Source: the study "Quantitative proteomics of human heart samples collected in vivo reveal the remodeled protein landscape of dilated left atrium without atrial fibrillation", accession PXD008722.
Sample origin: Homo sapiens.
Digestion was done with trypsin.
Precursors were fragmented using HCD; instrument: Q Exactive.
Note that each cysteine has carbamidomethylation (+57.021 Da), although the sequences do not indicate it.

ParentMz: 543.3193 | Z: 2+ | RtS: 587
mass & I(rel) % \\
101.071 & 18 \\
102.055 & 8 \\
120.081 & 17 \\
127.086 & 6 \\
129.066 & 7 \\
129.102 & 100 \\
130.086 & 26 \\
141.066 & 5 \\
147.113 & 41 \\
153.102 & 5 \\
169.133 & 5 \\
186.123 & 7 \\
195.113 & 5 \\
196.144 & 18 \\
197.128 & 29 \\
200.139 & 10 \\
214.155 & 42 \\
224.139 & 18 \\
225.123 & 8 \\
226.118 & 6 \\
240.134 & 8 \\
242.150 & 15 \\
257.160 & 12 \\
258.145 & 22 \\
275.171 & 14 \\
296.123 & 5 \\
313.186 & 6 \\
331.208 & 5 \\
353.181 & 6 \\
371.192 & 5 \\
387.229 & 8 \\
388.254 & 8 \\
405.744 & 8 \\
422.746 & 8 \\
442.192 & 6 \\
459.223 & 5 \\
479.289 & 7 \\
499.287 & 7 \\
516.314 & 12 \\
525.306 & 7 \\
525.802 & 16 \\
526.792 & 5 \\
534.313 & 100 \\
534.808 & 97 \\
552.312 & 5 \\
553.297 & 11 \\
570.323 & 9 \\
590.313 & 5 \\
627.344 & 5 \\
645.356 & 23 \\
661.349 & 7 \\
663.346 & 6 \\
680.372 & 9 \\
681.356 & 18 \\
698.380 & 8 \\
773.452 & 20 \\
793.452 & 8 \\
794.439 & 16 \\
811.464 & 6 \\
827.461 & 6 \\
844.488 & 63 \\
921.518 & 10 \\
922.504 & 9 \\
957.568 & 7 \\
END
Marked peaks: a1 (101.071); imm E (102.055); y1-H2O (129.102); y1-NH3 (130.086); y1 (147.113); int AK (200.139); a2 (214.155); b2-H2O (224.139); b2-NH3 (225.123); b2 (242.150); y2-H2O (257.160); y2-NH3 (258.145); y2 (275.171); b3 (313.186); int EQL-H2O (353.181); int EQL (371.192); y6²⁺ (387.229); y3 (388.254); y7²⁺ (422.746); y8²⁺ (479.289); y4-NH3 (499.287); y4 (516.314); parent-H2O²⁺ (534.313); parent-NH3²⁺ (534.808); b5-H2O (552.312); b5-NH3 (553.297); b5 (570.323); y5-H2O (627.344); y5 (645.356); b6-H2O (680.372); b6-NH3 (681.356); b6 (698.380); y6 (773.452); b7-H2O (793.452); b7-NH3 (794.439); b7 (811.464); y7-NH3 (827.461); y7 (844.488); b8-H2O (921.518); b8-NH3 (922.504); y8 (957.568)
Possible sequences:
  QLAKEQLQK (99%)
Modifications: none | Calculated monoisotopic mass: 1084.6241 Da | Share of listed intensity explained: 81% | Bond coverage: 8 of 8 | Protein match: Plasmalemma vesicle-associated protein (PLVAP, Q9BX97) | Position in protein: 212-220 | Organism: Homo sapiens | Measured neutral mass: 1084.624 Da | Residues the ladder does not order: none